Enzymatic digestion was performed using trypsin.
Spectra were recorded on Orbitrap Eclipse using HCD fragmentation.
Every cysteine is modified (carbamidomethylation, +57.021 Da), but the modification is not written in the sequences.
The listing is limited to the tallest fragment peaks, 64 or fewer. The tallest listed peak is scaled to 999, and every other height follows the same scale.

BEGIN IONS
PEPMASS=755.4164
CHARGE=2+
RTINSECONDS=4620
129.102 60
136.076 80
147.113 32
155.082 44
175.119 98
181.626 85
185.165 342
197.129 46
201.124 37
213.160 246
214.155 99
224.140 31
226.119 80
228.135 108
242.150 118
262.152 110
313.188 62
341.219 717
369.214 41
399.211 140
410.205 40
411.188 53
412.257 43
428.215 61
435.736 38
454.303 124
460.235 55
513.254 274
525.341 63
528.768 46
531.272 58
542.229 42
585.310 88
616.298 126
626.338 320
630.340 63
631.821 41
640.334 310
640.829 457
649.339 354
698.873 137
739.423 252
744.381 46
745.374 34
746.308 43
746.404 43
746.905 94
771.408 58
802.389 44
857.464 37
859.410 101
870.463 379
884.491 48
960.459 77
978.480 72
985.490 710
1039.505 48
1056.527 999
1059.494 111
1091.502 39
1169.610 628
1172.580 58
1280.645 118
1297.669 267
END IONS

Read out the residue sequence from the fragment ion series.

For the precursor at m/z 755.4164 in charge state 2+, the neutral mass is 1508.818 Da.

The y series goes from the C-terminus, and its starting value is water plus a proton (19.018):
y1 175.119: +156.101 = R
y2 262.152: +87.033 = S
y3 399.211: +137.059 = H
y4 513.254: +114.043 = N
y5 626.338: +113.084 = L/I
y6 739.423: +113.085 = L/I
y7 870.463: +131.040 = M
y8 985.490: +115.027 = D
y9 1056.527: +71.037 = A
y10 1169.610: +113.083 = L/I
y11 1297.669: +128.059 = Q
MH+ exceeds the last y ion by 212.16, corresponding to a mass that would fit L/I + V

Reading the b ions from the N-terminus, with a proton (1.007) as the start:
b2 213.160: +212.153 = a mass that would fit L/I + V
b3 341.219: +128.059 = Q
b4 454.303: +113.084 = L/I
b5 525.341: +71.038 = A
b7 771.408: +246.067 = a mass that would fit D + M
b8 884.491: +113.083 = L/I

Partial sequence: {212.153}QLADMLLNHSR. L = Leu or Ile.

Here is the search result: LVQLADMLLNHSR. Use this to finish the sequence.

212.153: LV, 212.152 by calculation
Its calculated mass is 1508.813 Da, and the precursor gives 1508.818.

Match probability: 99%
Labelled peaks: 175.119 is y1, 262.152 is y2, 399.211 is y3, 513.254 is y4, 626.338 is y5, 739.423 is y6, 870.463 is y7, 435.736 is y7(2+), 985.490 is y8, 1056.527 is y9, 528.768 is y9(2+), 1169.610 is y10, 585.310 is y10(2+), 1297.669 is y11, 649.339 is y11(2+), 698.873 is y12(2+), 213.160 is b2, 341.219 is b3, 454.303 is b4, 525.341 is b5, 771.408 is b7, 884.491 is b8, 1039.505 is y9-NH3, 1280.645 is y11-NH3, 640.334 is y11-H2O(2+), 640.829 is y11-NH3(2+), 185.165 is a2, 746.404 is precursor-H2O(2+), 746.905 is precursor-NH3(2+), 214.155 is internal QL-CO, 228.135 is internal VQ, 242.150 is internal QL, 313.188 is internal QLA, 412.257 is internal VQLA, 428.215 is internal QLAD